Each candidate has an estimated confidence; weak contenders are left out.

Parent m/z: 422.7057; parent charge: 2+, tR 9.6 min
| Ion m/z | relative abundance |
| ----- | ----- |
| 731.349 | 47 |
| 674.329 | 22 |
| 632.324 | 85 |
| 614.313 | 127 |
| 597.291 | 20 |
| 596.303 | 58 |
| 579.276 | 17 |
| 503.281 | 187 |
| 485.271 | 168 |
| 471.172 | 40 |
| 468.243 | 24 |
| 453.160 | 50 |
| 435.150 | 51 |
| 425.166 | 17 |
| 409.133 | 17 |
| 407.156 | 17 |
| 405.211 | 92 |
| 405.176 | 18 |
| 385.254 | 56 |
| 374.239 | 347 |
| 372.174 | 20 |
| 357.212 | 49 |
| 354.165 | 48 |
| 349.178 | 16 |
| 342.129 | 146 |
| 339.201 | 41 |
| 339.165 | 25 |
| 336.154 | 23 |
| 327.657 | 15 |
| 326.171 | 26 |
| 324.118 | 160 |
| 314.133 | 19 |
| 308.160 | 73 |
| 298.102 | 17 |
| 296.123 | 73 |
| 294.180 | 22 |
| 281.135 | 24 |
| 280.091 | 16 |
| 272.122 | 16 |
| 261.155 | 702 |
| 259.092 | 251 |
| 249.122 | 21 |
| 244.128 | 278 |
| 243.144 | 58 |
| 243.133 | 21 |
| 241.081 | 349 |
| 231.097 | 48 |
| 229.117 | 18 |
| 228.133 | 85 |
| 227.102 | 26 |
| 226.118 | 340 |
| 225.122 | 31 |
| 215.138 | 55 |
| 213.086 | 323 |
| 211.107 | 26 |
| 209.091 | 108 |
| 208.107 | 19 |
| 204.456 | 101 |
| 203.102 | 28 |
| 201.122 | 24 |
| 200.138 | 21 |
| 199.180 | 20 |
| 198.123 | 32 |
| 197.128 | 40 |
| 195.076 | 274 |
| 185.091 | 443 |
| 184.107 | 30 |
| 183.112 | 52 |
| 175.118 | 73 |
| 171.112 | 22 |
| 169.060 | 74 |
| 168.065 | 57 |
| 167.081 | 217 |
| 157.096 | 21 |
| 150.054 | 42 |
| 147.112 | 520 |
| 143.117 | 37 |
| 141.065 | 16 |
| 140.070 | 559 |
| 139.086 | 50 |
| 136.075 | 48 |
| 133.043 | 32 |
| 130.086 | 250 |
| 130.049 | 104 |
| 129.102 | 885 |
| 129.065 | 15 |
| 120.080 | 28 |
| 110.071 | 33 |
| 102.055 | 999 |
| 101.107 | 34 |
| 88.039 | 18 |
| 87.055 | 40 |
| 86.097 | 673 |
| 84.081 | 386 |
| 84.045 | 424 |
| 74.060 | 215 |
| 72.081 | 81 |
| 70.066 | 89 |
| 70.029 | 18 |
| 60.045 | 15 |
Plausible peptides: {"(pyro)-QTEELNK": "99%"}
Molecular formula: C35H57N9O15 | Theoretical neutral mass: 843.3974 Da | Share of listed intensity explained: 73% | Order not fixed by the main ion series: Q1-T2
Annotated peaks: 74.060 [T immonium] | 84.045 [a1] | 84.081 [K-NH3 immonium] | 86.097 [L/I immonium] | 87.055 [N immonium] | 101.107 [K immonium] | 102.055 [E immonium] | 129.102 [y1-H2O] | 130.086 [y1-NH3] | 147.112 [y1] | 185.091 [a2] | 195.076 [b2-H2O] | 200.138 [internal LN-CO] | 203.102 [internal TE-CO] | 213.086 [b2] | 215.138 [internal EL-CO] | 225.122 [internal EL-H2O] | 228.133 [internal LN] | 231.097 [internal TE] | 241.081 [internal EE-H2O] | 243.133 [internal EL] | 243.144 [y2-H2O] | 244.128 [y2-NH3] | 259.092 [internal EE] | 261.155 [y2] | 314.133 [a3] | 324.118 [b3-H2O] | 342.129 [b3] | 354.165 [internal EEL-H2O] | 357.212 [y3-NH3] | 372.174 [internal EEL] | 374.239 [y3] | 453.160 [b4-H2O] | 471.172 [b4] | 485.271 [y4-H2O] | 503.281 [y4] | 614.313 [y5-H2O] | 632.324 [y5]

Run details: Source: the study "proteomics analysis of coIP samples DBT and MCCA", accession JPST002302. The biological source of the sample is Mus musculus. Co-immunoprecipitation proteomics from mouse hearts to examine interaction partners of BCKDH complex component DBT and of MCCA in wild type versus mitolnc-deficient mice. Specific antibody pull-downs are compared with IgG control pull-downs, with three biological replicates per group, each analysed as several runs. enzyme=trypsin. The measurements used Q Exactive as the mass spectrometer and HCD for fragmentation.